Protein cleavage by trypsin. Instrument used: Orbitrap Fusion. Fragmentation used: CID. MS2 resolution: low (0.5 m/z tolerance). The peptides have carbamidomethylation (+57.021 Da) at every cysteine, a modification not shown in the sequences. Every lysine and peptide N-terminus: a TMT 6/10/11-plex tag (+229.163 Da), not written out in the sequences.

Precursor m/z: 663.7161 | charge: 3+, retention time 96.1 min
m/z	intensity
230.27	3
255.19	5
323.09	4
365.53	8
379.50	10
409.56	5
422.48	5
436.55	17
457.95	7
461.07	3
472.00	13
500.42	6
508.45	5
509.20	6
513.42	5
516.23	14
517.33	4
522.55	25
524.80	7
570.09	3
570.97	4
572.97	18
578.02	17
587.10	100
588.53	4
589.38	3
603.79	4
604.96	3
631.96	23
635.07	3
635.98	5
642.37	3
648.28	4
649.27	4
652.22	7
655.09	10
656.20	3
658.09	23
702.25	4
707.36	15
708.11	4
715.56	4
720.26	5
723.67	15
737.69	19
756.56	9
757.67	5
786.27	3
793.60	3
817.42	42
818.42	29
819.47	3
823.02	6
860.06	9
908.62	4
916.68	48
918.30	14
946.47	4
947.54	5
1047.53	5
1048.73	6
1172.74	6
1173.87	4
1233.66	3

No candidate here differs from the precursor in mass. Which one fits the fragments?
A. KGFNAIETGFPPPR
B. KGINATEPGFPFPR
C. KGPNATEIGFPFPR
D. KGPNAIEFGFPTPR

Final answer: B, KGINATEPGFPFPR.

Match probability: 99%
Interpreted peaks: y2-NH3 at 255.19, b3++ at 379.50, b4++ at 436.55, b5++ at 472.00, y4 at 516.23, y4 13C at 517.33, b6++ at 522.55, b7-H2O++ at 578.02, b7++ at 587.10, b9-H2O++ at 655.09, p-H2O+++ at 658.09, y6 at 720.26, b10++ at 737.69, y7 at 817.42, y8 at 946.47, y9 at 1047.53, b7 at 1172.74, b7 13C at 1173.87